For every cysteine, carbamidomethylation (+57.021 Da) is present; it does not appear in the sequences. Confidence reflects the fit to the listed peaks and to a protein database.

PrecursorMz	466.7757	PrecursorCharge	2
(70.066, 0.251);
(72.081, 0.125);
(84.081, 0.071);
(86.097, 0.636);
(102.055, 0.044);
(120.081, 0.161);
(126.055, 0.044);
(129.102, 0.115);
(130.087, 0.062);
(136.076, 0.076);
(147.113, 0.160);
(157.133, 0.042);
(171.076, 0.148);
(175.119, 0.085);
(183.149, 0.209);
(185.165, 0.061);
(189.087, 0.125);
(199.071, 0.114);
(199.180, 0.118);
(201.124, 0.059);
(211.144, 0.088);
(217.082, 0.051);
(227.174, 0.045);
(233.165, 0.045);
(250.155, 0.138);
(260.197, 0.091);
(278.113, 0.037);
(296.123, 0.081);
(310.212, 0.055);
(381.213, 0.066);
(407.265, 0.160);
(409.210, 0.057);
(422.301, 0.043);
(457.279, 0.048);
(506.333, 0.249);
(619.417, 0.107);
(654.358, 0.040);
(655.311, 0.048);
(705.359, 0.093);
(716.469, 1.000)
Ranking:
#1 ESPIVFLK | very strong, 99%
Modifications: none; Monoisotopic mass: 931.5379 Da; Precursor mass error: -1.1 ppm; Cleavages seen: 6 of 7; Source protein: Long chain base biosynthesis protein 1 (LCB1, Q94IB8); Measured neutral mass: 931.537 Da; Residues whose order the peaks leave open: E1-S2
Marked peaks:
* 716.469 = y6
* 86.097 = imm L/I
* 70.066 = imm P
* 506.333 = y4
* 183.149 = int. PI-CO
* 120.081 = imm F
* 147.113 = y1
* 407.265 = y3
* 72.081 = imm V
* 189.087 = a2
* 129.102 = y1-H2O
* 199.071 = b2-H2O
* 619.417 = y5
* 260.197 = y2
* 211.144 = int. PI
* 296.123 = b3-H2O
* 84.081 = imm K-NH3
* 130.087 = y1-NH3
* 409.210 = b4-H2O
* 310.212 = y5++
* 217.082 = b2
* 457.279 = int. PIVF
* 102.055 = a1

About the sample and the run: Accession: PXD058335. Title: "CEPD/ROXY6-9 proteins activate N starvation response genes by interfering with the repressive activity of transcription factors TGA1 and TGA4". The sample comes from Arabidopsis thaliana. Conditions of this sample: strain: Col-0; material: root; treatment: biotin 150 µM, 1 h; extract: streptavidin pull-down of biotinylated proteins. Proteins were digested with trypsin. The instrument in this experiment was Q Exactive HF. Fragments with a clear isotope pattern were recalculated as singly charged ions.